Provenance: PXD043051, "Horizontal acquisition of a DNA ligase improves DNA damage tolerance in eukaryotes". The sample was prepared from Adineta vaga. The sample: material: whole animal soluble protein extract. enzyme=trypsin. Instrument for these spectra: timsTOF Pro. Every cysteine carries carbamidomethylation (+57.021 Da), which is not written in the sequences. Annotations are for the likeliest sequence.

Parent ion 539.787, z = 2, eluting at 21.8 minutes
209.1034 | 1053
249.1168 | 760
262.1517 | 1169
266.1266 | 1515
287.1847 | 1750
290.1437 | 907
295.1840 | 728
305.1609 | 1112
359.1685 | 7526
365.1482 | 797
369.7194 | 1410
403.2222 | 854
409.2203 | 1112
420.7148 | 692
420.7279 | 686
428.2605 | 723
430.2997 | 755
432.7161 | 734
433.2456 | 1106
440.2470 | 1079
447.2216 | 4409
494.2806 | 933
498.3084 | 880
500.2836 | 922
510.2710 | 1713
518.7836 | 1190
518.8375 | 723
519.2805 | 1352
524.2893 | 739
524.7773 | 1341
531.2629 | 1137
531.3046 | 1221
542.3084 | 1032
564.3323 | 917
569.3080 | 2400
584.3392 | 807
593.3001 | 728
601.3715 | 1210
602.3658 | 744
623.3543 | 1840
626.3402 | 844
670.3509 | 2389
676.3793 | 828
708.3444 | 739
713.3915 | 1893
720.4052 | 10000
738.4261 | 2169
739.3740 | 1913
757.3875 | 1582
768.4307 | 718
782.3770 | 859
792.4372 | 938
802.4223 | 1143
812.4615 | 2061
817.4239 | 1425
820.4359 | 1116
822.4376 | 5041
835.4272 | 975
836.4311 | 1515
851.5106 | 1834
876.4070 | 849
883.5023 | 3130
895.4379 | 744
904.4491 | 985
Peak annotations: 409.2203 (y3 +SFR), 510.2710 (y4 +T), 623.3543 (y5 +I), 720.4052 (y6 +P), 835.4272 (y7 +D), 359.1685 (b3 +SRD), 569.3080 (b5 +PI), 670.3509 (b6 +T), 757.3875 (b7 +S), 904.4491 (b8 +F), 305.1609 (y2-NH3), 817.4239 (y7-H2O), 739.3740 (b7-H2O), 531.2629 (precursor-NH3^2)
Match: SRDPITSFR, 0.99
Modified residues: none | Formula: C46H75N15O15 | Calculated monoisotopic mass: 1077.5567 Da | Intensity explained: 37% | Measured neutral mass: 1077.559 Da | Residues the ladder does not order: S1-R2